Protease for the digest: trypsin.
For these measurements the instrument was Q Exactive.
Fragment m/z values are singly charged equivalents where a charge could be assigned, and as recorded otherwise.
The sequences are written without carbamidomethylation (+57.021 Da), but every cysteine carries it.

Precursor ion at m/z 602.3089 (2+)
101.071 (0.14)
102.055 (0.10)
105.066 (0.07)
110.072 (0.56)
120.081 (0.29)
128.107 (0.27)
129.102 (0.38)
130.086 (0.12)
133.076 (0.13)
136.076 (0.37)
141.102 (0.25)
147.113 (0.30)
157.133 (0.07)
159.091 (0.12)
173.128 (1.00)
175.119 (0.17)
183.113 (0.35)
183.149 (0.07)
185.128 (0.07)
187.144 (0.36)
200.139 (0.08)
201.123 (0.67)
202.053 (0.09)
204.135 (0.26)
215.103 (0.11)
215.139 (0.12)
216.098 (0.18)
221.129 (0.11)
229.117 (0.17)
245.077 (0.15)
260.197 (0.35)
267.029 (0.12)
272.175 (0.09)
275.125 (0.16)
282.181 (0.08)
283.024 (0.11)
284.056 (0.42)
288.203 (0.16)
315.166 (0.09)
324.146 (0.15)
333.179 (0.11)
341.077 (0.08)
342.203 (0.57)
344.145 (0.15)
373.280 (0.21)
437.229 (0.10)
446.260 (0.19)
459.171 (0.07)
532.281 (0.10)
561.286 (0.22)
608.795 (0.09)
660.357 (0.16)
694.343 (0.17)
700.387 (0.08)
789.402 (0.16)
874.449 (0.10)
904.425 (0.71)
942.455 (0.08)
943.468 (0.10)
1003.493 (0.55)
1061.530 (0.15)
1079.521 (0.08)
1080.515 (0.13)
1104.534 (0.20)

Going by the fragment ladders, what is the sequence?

The precursor's neutral mass is 1202.603 Da, given m/z 602.3089 and charge 2+.

The y ions, taken from the C-terminus, build up from water plus a proton (19.018):
y1 147.113: +128.095 = K
y2 204.135: +57.022 = G
y3 333.179: +129.044 = E
y4 446.260: +113.081 = L/I
y5 561.286: +115.026 = D
y6 660.357: +99.071 = V
y7 789.402: +129.045 = E
y8 904.425: +115.023 = D
y9 1003.493: +99.068 = V
y10 1104.534: +101.041 = T
Subtract the last y ion from the whole peptide (MH+): 99.08 = V

Calculated mass 1202.603 Da; matched peptide VTVDEVDLEGK. Telling L from I takes more than these masses.

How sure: 99%
Fragment assignments: 173.128 a2, 904.425 y8, 201.123 b2, 1003.493 y9, 129.102 y1-H2O, 183.113 b2-H2O, 147.113 y1, 204.135 y2, 561.286 y5, 1104.534 y10, 446.260 y4, 660.357 y6, 789.402 y7, 344.145 int. VDE, 130.086 y1-NH3, 333.179 y3, 102.055 immonium E, 315.166 y3-H2O, 282.181 b3-H2O, 459.171 int. DEVD